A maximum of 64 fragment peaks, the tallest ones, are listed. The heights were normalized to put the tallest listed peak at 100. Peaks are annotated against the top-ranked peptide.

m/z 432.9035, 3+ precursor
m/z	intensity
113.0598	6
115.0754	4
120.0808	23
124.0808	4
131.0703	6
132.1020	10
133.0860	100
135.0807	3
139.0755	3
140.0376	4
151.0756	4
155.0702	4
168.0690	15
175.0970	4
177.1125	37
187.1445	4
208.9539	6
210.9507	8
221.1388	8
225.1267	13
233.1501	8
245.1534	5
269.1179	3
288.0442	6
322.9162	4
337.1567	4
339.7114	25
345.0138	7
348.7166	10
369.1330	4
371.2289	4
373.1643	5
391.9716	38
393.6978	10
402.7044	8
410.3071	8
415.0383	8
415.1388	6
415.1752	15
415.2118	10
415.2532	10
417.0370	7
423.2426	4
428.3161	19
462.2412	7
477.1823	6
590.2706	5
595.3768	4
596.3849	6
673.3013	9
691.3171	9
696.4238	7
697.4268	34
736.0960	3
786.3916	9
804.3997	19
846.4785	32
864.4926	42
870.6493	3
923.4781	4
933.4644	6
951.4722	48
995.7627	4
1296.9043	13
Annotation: 120.0808: imm(F), 132.1020: y(1), 233.1501: y(2), 337.1567: b(6)-18^2+, 393.6978: b(7)-18^2+, 402.7044: b(7)^2+, 477.1823: b(4), 590.2706: b(5), 673.3013: b(6)-18, 691.3171: b(6), 786.3916: b(7)-18, 804.3997: b(7), 923.4781: a(8), 933.4644: b(8)-18, 951.4722: b(8)
Match: SHDHLTLFLTL (99%)
Modifications: none
Calculated monoisotopic mass: 1295.6874 Da
Backbone bonds with an ion: 7 of 10
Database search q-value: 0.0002
Protein match: Pleckstrin homology domain-containing family M member 2 (PLEKHM2, Q8IWE5)
Location: 132-142
Neutral mass: 1295.689 Da

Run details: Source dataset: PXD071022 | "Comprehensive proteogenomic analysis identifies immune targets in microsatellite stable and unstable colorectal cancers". Sample organism: Homo sapiens. Conditions of this sample: material: primary tumor tissue (colon); clinical group: colorectal adenocarcinoma; extract: HLA class I peptides (W6/32 immunoprecipitation). A protease was not used on the sample before the peptides were measured. Instrument used: Orbitrap Ascend.